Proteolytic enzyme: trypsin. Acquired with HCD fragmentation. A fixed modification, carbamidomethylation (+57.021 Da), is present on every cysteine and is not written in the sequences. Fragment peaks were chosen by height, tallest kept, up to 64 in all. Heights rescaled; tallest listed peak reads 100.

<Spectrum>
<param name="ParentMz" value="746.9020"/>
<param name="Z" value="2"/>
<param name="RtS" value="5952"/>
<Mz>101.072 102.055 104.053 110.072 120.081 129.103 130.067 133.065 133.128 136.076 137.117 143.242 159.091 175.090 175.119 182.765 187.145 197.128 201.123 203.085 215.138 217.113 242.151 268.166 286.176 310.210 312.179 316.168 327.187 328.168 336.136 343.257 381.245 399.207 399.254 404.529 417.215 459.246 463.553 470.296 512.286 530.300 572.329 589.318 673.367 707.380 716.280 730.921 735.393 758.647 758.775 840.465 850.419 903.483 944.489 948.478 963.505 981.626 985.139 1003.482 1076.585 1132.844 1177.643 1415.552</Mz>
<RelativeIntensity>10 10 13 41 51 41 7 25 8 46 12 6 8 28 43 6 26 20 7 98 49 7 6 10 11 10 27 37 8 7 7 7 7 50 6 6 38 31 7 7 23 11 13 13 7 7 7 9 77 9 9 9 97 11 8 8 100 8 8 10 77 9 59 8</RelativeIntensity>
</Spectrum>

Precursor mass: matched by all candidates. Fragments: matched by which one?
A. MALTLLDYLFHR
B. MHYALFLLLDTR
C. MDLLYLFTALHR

Answer: A

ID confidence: near certain, 99%
Peak identities: 104.053 = imm(M), 110.072 = imm(H), 120.081 = imm(F), 136.076 = imm(Y), 175.090 = a(2), 175.119 = y(1), 187.145 = internal-LT-CO, 197.128 = internal-LT-H2O, 203.085 = b(2), 215.138 = internal-LT, 268.166 = internal-ALT-H2O, 286.176 = internal-ALT, 312.179 = y(2), 316.168 = b(3), 399.207 = b(4)-H2O, 417.215 = b(4), 459.246 = y(3), 512.286 = b(5)-H2O, 530.300 = b(5), 572.329 = y(4), 589.318 = y(9)^2+, 735.393 = y(5), 850.419 = y(6), 963.505 = y(7), 1076.585 = y(8), 1177.643 = y(9)